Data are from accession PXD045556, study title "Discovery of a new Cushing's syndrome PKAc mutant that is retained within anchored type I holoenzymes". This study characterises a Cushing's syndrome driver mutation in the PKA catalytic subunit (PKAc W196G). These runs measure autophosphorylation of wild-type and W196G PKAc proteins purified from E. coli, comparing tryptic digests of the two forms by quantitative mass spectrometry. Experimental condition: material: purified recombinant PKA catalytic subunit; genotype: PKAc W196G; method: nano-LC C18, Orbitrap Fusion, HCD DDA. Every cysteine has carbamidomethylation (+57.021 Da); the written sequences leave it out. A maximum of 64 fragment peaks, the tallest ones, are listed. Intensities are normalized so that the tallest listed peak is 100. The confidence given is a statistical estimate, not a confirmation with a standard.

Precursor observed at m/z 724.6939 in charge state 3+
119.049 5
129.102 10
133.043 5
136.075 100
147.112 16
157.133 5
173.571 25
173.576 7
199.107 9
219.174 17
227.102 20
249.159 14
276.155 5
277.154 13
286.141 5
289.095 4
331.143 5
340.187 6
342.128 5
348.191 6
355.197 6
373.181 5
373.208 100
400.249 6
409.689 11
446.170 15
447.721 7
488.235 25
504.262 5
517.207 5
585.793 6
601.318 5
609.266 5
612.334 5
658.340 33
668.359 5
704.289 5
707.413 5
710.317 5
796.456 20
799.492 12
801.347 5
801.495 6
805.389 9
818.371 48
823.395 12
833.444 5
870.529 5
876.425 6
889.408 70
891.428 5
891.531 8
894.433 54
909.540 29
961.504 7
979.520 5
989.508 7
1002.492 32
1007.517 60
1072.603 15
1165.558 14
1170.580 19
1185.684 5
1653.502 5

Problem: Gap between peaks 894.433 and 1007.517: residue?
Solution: A residue mass of 113.084, that of leucine or isoleucine (L/I), matches the observed gap of 113.084.

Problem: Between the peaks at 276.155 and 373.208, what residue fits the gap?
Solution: The residue matching the gap of 97.053 is proline (P), residue mass 97.053.

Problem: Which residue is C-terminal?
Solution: Lysine, symbol K.

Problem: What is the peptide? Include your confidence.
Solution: KAT[+79.9663]LDTLALYLACGIDPEK
Confidence: 0.95

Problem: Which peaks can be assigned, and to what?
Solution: y1-H2O+ at 129.10, imm(C(cam)) at 133.04, imm(Y) at 136.08, y1+ at 147.11, internal PE-CO at 199.11, internal PE at 227.10, internal LY-CO at 249.16, y2+ at 276.16, internal LY at 277.15, internal GID at 286.14, internal ACG at 289.10, internal CGI at 331.14, internal DPE at 342.13, internal ALY at 348.19, y3-H2O+ at 355.20, y3+ at 373.21, y7++ at 409.69, internal CGID at 446.17, b8++ at 447.72, y4+ at 488.24, b9++ at 504.26, b10++ at 585.79, y5+ at 601.32, b5+ at 609.27, b6-H3PO4+ at 612.33, y6+ at 658.34, b6+ at 710.32, b8-H3PO4+ at 796.46, y7-NH3+ at 801.35, b7-H2O+ at 805.39, y7+ at 818.37, b7+ at 823.40, b8-H2O+ at 876.43, y8+ at 889.41, b16-H2O++ at 891.43, b8+ at 894.43, b9-H3PO4+ at 909.54, a9+ at 979.52, b9-H2O+ at 989.51, y9+ at 1002.49, b9+ at 1007.52, b10-H3PO4+ at 1072.60, y10+ at 1165.56, b10+ at 1170.58, b11-H3PO4+ at 1185.68

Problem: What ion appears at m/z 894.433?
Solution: The peak at m/z 894.433 is b8+: the first 8 residues (KATLDTLA), charge 1+.

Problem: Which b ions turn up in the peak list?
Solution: b5, b6, b7, b8, b9 and b10.

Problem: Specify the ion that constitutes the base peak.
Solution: The peak at m/z 373.208 belongs to y3+, i.e. the last 3 residues (PEK), charge 1+.